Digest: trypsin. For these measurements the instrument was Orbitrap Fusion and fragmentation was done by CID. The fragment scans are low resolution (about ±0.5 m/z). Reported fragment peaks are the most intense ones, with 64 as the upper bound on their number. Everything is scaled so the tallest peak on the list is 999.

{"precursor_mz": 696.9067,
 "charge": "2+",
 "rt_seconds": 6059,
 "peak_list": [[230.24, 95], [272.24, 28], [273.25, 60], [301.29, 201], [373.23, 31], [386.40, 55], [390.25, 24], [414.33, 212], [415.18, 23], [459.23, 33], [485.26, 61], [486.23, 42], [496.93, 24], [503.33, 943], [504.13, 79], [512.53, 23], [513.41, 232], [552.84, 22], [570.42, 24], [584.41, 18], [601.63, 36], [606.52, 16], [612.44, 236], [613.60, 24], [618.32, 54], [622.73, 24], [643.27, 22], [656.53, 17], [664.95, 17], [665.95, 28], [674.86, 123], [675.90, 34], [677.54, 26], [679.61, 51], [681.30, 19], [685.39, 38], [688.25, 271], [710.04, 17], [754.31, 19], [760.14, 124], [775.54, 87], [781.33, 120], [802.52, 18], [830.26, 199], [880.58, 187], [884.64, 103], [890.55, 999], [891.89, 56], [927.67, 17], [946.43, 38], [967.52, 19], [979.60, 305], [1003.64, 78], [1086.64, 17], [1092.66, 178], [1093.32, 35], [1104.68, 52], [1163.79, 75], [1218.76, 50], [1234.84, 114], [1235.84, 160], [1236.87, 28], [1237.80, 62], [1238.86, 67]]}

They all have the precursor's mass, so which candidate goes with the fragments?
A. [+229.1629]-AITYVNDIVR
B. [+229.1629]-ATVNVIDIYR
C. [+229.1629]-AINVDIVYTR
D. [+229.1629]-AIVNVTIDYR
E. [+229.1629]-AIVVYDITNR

Final answer: E, [+229.1629]-AIVVYDITNR. How many b and y ions match? 6 for A, 4 for B, 5 for C, 7 for D and 16 for E.

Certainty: 99%
Ions assigned: y3 = 390.25 | y4 = 503.33 | y5 = 618.32 | y6 = 781.33 | y7 = 880.58 | y8 = 979.60 | y9 = 1092.66 | b1 = 301.29 | b2 = 414.33 | b3 = 513.41 | b4 = 612.44 | b5 = 775.54 | b6 = 890.55 | b7 = 1003.64 | b8 = 1104.68 | b9 = 1218.76 | y2-NH3 = 272.24 | y3-NH3 = 373.23 | b8-H2O = 1086.64 | a1 = 273.25 | a2 = 386.40 | precursor-H2O++ = 688.25 | b2 isotope = 415.18 | y4 isotope = 504.13 | b4 isotope = 613.60